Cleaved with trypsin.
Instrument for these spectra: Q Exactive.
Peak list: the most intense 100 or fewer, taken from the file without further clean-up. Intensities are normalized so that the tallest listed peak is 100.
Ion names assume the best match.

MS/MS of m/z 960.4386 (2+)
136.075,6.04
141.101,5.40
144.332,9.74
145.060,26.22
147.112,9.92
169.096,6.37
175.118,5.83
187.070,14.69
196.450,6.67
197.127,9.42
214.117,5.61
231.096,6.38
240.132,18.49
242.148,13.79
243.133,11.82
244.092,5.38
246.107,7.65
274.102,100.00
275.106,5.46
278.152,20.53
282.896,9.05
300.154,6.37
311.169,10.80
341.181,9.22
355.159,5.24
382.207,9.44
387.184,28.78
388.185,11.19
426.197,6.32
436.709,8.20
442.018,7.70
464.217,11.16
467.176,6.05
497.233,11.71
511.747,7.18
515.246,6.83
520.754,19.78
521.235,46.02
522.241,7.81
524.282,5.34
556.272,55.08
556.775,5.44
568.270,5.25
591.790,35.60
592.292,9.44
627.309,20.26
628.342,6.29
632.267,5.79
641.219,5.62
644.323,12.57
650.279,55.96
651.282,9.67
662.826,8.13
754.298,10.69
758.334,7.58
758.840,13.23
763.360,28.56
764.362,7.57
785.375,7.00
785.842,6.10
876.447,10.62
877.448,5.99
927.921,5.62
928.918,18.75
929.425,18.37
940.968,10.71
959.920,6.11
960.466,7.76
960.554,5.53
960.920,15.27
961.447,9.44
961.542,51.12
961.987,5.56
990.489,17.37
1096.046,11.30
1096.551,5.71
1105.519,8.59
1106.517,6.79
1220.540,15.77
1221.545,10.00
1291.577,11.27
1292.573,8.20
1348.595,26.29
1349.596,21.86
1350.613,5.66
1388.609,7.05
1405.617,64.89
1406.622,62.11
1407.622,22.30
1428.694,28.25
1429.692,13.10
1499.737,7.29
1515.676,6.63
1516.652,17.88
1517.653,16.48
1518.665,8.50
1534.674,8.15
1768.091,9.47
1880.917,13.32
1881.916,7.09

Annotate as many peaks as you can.
b2: 145.060
y1: 147.112
int. GE: 187.070
int. LQ: 242.148
int. EL: 243.133
int. GAD: 244.092
a3: 246.107
b3: 274.102
b3 isotope: 275.106
y2: 278.152
int. GEL: 300.154
b4: 387.184
b4 isotope: 388.185
y4: 464.217
b5-H2O: 497.233
b5: 515.246
y5: 521.235
y5 isotope: 522.241
y6-H2O: 632.267
y6: 650.279
y6 isotope: 651.282
y15-H2O(2+): 758.334
y15-H2O(2+) isotope: 758.840
y7: 763.360
y7 isotope: 764.362
y8: 876.447
y8 isotope: 877.448
y9: 990.489
y10: 1105.519
y10 isotope: 1106.517
y11: 1220.540
y11 isotope: 1221.545
y12: 1291.577
y12 isotope: 1292.573
y13: 1348.595
y13 isotope: 1349.596
y14: 1405.617
y14 isotope: 1406.622
y14 2nd isotope: 1407.622
y15-H2O: 1515.676
y15-NH3: 1516.652
y15-NH3 isotope: 1517.653
y15-NH3 2nd isotope: 1518.665

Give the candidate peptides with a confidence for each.
SGELQGGADDNLIEGGEMK
Confidence: 99%